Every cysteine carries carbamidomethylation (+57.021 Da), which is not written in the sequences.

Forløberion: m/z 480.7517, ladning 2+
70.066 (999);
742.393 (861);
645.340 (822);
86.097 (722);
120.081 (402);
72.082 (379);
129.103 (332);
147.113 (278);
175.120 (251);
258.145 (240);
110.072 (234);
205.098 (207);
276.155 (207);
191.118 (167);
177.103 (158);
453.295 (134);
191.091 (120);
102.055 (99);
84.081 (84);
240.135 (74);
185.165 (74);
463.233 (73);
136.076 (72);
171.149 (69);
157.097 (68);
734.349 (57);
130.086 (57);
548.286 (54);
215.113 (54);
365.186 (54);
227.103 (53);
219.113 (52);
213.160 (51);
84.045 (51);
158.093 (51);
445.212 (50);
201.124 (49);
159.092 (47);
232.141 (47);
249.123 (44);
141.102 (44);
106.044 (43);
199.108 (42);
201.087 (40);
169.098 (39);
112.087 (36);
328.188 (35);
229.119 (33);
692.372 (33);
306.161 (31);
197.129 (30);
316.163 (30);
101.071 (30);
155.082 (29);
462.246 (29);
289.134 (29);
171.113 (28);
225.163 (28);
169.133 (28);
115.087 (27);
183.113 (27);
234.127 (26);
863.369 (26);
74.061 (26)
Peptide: FAPPEIMR
Estimated probability: 98%
Alternative assignments: none
Modified residues: none
Monoisotopic mass: 959.4899 Da
Precursor mass error: -1.1 ppm
Explained intensity: 56%
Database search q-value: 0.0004
Protein: 3-hydroxybutyryl-CoA dehydrogenase (fadB2, A0ABY3YYU1)
Organism: Streptomyces rimosus
Order not shown by the fragments: F1-A2, E5-I6
Ion assignments: imm P 70.066 | imm E-18 84.045 | imm L/I 86.097 | imm E 102.055 | imm R-17 112.087 | imm F 120.081 | internal-AP-28 141.102 | y1-17 158.093 | internal-AP 169.098 | y1 175.120 | a2 191.118 | internal-PE-28 199.108 | b2 219.113 | internal-PE 227.103 | y2-17 289.134 | y2 306.161 | b3 316.163 | y4 548.286 | y5 645.340 | y6 742.393

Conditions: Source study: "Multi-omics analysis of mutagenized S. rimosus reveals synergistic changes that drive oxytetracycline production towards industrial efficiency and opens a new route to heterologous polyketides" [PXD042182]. This sample is of Streptomyces rimosus subsp. rimosus origin. Sample conditions: material: cells. Enzymatic digestion was performed using trypsin. Instrument | Q Exactive HF. Processing: isotope clusters collapsed and converted to charge 1; other peaks left as measured.